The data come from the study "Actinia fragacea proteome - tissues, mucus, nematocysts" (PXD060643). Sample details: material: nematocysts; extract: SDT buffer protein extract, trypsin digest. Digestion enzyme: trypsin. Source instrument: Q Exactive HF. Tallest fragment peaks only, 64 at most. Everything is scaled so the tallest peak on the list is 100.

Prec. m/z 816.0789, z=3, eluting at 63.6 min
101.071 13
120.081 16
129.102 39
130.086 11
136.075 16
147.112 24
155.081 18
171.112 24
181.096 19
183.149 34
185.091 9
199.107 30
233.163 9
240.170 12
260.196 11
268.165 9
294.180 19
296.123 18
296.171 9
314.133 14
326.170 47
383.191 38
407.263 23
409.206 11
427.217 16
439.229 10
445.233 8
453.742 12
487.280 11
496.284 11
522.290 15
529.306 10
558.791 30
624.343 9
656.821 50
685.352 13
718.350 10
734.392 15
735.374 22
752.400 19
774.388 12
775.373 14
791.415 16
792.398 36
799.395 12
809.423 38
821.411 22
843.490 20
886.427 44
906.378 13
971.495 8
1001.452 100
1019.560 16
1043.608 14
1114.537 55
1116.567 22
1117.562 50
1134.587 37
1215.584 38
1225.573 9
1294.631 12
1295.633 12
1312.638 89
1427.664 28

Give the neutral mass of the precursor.
The value is 2445.215 Da, the product of (m/z − 1.00728) and 3.

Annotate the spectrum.
  147.112 y1
  260.196 y2
  407.263 y3
  522.290 y4
  685.352 y5
  799.395 y6
  886.427 y7
  1001.452 y8
  1114.537 y9
  1215.584 y10
  1312.638 y11
  656.821 y11^2+
  1427.664 y12
  752.400 b8
  809.423 b9
  453.742 b10^2+
  1019.560 b11
  1134.587 b12
  129.102 y1-18
  130.086 y1-17
  1294.631 y11-18
  296.171 b3-18
  734.392 b8-18
  735.374 b8-17
  791.415 b9-18
  792.398 b9-17
  445.233 b10-17^2+
  1116.567 b12-18
  1117.562 b12-17
  558.791 b12-18^2+
  101.071 a1
  155.081 GP internal
  171.112 GL internal
  181.096 PT-18 internal
  199.107 PT internal
  268.165 LGP internal
  296.123 DPT-18 internal
  314.133 DPT internal
  326.170 PID internal
  383.191 GPID internal
  427.217 IDPT internal
  439.229 PNGGL internal
  120.081 imm F
  136.075 imm Y
  1295.633 y11-18 isotope

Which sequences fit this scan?
* QGKPNGGLGPIDPTIDSNYDFLK - very high

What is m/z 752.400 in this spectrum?
The ion at m/z 752.400 is b8, corresponding to the first 8 residues (QGKPNGGL), charge 1+.

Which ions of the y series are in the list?
y1, y2, y3, y4, y5, y6, y7, y8, y9, y10, y11 and y12.